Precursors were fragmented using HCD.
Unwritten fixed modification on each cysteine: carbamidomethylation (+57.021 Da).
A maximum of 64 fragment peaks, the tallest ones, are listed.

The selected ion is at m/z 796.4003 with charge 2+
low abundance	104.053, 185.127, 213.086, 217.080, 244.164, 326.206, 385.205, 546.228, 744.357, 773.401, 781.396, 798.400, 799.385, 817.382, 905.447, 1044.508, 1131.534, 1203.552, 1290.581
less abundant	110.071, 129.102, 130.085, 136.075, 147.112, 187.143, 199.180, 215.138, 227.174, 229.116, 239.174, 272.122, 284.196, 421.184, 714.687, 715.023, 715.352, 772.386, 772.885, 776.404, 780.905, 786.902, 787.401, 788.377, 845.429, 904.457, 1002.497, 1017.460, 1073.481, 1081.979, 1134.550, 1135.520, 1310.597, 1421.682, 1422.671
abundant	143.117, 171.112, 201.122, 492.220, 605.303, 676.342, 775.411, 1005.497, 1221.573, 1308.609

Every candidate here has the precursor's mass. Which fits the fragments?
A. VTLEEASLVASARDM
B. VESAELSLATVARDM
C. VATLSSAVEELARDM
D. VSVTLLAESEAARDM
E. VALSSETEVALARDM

Option E. b and y ions matched in the spectrum: 3 for A, 3 for B, 5 for C, 2 for D and 14 for E.

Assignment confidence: 99%
Annotated peaks:
- 171.112: b2
- 676.342: y6
- 1308.609: y12
- 1005.497: y9
- 775.411: y7
- 1221.573: y11
- 605.303: y5
- 492.220: y4
- 143.117: a2
- 201.122: int. LS
- 787.401: precursor-H2O 2+
- 904.457: y8
- 421.184: y3
- 284.196: b3
- 1134.550: y10
- 229.116: int. EV
- 1421.682: y13
- 185.127: int. AL
- 799.385: b8-H2O
- 217.080: int. SE
- 1290.581: y12-H2O
- 104.053: imm(M)
- 817.382: b8
- 1203.552: y11-H2O